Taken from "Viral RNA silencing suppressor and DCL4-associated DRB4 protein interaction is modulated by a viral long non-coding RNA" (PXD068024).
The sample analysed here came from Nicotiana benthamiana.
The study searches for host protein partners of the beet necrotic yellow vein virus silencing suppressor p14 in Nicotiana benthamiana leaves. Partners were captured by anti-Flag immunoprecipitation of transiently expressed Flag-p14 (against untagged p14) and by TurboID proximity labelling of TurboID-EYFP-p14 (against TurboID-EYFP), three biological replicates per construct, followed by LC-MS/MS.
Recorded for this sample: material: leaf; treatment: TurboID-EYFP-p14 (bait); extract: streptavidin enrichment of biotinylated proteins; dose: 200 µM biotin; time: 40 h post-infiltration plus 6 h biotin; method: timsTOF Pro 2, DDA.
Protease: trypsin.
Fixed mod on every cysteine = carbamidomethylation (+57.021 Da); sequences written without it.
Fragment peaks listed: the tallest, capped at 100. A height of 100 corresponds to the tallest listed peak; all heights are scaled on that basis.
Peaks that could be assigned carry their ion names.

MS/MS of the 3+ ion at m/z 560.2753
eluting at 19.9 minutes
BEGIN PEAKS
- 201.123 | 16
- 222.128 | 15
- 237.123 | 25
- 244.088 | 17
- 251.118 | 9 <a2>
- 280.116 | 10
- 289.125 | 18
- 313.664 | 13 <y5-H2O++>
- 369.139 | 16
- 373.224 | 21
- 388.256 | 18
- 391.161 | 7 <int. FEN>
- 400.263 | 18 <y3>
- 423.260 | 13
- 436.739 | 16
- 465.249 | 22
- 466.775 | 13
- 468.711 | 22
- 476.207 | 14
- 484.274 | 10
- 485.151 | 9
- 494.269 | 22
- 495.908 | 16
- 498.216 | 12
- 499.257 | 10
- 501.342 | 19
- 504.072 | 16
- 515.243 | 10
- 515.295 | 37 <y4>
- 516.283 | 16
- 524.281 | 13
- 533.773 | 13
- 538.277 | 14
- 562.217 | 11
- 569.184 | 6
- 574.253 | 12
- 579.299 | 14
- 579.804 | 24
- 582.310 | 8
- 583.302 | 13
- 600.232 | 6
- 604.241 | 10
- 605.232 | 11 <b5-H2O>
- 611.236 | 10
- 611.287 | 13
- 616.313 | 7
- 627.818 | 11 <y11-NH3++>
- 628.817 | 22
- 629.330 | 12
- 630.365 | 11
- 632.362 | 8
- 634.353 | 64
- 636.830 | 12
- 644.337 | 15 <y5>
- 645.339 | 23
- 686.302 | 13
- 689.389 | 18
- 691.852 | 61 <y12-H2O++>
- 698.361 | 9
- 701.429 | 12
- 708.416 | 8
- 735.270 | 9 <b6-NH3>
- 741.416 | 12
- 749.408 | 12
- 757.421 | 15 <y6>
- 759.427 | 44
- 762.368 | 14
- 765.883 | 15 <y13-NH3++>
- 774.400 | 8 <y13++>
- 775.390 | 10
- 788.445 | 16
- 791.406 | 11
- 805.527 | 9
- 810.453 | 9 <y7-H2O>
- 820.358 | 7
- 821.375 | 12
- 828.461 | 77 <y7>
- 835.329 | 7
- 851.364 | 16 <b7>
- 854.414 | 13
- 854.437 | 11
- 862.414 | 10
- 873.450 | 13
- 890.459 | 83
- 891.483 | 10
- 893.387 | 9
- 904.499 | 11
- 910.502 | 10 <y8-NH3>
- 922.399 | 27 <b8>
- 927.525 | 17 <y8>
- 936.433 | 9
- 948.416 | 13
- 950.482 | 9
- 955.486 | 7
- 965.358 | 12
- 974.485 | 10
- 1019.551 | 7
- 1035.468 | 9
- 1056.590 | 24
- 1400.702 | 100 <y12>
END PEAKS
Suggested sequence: MFENTEVALEDPKR
Probability correct: 0.99
Monoisotopic mass: 1677.8032 Da | Explained intensity: 29% | Cleavages seen: 8 of 13 | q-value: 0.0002 | Measured neutral mass: 1677.804 Da | Stretches of unproven order: E3-E6, P12-R14